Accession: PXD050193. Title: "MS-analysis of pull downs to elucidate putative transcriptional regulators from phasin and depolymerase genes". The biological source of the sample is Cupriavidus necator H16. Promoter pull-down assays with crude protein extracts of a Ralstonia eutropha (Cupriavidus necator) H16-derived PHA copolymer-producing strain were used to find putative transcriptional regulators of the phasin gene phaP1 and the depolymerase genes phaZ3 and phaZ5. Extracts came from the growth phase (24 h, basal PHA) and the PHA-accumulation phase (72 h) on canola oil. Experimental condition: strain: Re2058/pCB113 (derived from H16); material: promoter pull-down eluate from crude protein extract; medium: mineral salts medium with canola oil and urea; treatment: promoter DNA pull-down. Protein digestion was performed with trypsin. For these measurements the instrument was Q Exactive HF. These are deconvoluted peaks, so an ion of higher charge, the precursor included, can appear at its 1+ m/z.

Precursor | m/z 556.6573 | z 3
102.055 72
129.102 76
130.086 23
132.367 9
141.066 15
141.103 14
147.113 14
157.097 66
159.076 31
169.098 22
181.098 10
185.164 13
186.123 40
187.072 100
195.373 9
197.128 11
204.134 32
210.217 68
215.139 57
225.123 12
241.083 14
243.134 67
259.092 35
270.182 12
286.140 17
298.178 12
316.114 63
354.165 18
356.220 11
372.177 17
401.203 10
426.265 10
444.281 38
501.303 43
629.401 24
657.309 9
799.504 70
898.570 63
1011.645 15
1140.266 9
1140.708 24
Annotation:
ion	m/z
y1+ +K	147.113
y4+ +PTV	444.281
y5+ +K[Carbamidomethyl]	629.401
y7+ +GI	799.504
y8+ +V	898.570
y10+ +EI	1140.708
b2+ +VG	157.097
b3+ +E	286.140
b6+ +EIE	657.309
y1-NH3+	130.086
a2+	129.102
internal IVG	270.182
internal PTV	298.178
internal GEE	316.114
internal EEI-H2O	354.165
internal IEI	356.220
internal EEI	372.177
imm(E)	102.055
Leading candidate: VGEEIEIVGIK[Carbamidomethyl]PTVK [medium, 70%]